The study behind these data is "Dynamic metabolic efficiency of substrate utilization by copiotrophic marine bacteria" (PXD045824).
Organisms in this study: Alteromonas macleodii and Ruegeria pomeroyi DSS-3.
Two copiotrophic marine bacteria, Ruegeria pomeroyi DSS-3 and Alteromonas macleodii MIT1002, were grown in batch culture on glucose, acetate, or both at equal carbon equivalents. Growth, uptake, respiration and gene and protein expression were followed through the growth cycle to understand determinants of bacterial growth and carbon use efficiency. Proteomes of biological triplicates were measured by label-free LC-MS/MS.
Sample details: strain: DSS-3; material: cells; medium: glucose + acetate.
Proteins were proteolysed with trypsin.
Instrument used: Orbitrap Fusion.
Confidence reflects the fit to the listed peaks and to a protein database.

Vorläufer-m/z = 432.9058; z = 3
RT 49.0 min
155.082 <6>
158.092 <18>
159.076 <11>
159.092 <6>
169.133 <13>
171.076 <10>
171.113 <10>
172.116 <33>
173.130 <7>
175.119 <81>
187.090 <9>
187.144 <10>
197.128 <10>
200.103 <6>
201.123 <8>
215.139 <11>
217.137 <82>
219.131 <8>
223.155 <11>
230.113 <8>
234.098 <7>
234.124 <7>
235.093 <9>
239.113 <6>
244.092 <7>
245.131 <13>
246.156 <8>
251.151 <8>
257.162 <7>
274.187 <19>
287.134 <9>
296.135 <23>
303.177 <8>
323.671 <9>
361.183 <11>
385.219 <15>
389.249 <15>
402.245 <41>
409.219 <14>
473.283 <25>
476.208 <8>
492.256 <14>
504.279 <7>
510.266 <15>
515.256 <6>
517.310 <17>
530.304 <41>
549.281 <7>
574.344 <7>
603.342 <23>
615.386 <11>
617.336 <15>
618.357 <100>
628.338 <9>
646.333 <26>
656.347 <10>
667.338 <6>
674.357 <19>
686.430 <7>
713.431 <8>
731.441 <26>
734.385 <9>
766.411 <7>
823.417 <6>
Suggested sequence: GTHITLGSGAQVR [99%]
Modified residues: none | Precursor error: +0.7 ppm | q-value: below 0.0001 | Protein's organism: Ruegeria pomeroyi | Stretches of unproven order: G1-T2
Ion assignments:
155.082 <6> (?)
158.092 <18> (y1-NH3)
159.076 <11> (b2)
159.092 <6> (?)
169.133 <13> (?)
171.076 <10> (?)
171.113 <10> (?)
172.116 <33> (?)
173.130 <7> (?)
175.119 <81> (y1)
187.090 <9> (?)
187.144 <10> (?)
197.128 <10> (?)
200.103 <6> (?)
201.123 <8> (?)
215.139 <11> (?)
217.137 <82> (?)
219.131 <8> (?)
223.155 <11> (?)
230.113 <8> (?)
234.098 <7> (?)
234.124 <7> (?)
235.093 <9> (?)
239.113 <6> (?)
244.092 <7> (?)
245.131 <13> (?)
246.156 <8> (?)
251.151 <8> (?)
257.162 <7> (y2-NH3)
274.187 <19> (y2)
287.134 <9> (?)
296.135 <23> (b3)
303.177 <8> (b6-H2O²⁺)
323.671 <9> (?)
361.183 <11> (?)
385.219 <15> (y3-NH3)
389.249 <15> (?)
402.245 <41> (y3)
409.219 <14> (b4)
473.283 <25> (y4)
476.208 <8> (?)
492.256 <14> (b5-H2O)
504.279 <7> (?)
510.266 <15> (b5)
515.256 <6> (?)
517.310 <17> (?)
530.304 <41> (y5)
549.281 <7> (?)
574.344 <7> (?)
603.342 <23> (?)
615.386 <11> (?)
617.336 <15> (y6)
618.357 <100> (?)
628.338 <9> (?)
646.333 <26> (?)
656.347 <10> (y7-H2O)
667.338 <6> (?)
674.357 <19> (y7)
686.430 <7> (?)
713.431 <8> (?)
731.441 <26> (?)
734.385 <9> (?)
766.411 <7> (?)
823.417 <6> (?)